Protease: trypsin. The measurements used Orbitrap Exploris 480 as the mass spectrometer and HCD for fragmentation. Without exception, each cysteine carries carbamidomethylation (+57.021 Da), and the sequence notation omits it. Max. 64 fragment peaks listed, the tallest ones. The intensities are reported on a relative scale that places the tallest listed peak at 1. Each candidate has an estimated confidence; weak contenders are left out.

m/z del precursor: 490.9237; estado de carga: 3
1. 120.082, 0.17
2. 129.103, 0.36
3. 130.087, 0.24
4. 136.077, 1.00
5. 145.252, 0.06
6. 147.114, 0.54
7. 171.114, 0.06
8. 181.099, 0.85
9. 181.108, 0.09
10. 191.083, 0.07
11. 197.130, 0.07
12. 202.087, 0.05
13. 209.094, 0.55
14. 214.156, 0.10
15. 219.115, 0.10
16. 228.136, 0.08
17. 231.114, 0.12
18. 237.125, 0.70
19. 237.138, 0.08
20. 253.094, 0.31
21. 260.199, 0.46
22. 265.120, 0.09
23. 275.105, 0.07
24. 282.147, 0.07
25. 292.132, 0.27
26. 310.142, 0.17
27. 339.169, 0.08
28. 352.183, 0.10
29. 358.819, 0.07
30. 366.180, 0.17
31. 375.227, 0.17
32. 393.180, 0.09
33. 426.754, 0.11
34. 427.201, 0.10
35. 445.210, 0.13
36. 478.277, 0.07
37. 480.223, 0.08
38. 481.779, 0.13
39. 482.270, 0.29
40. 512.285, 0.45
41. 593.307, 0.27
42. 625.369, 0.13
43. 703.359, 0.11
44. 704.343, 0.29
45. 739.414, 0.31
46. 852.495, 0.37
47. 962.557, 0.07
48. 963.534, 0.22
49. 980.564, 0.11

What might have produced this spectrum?
* EPTYQLNIHDIK	99%

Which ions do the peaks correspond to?
y1-H2O at 129.103; y1-NH3 at 130.087; imm. Y at 136.077; y1 at 147.114; b2-H2O at 209.094; int(LN) at 228.136; int(TY-CO) at 237.125; int(HD) at 253.094; y2 at 260.199; int(TY) at 265.120; int(YQ) at 292.132; b3-H2O at 310.142; int(IHD) at 366.180; y3 at 375.227; int(TYQ) at 393.180; y7^2 at 426.754; int(LNIH) at 478.277; int(NIHD) at 480.223; y8-H2O^2 at 481.779; y8-NH3^2 at 482.270; y4 at 512.285; y5 at 625.369; y6 at 739.414; y7 at 852.495; y8-H2O at 962.557; y8-NH3 at 963.534; y8 at 980.564

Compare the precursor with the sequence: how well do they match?
The calculated value is m/z 490.9244, and the resulting error is -1.5 ppm.

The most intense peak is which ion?
m/z 136.077: imm. Y, the immonium ion of tyrosine.

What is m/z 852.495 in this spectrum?
The ion at m/z 852.495 is y7, corresponding to the last 7 residues (LNIHDIK), charge 1+.

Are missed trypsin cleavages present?
No site was missed.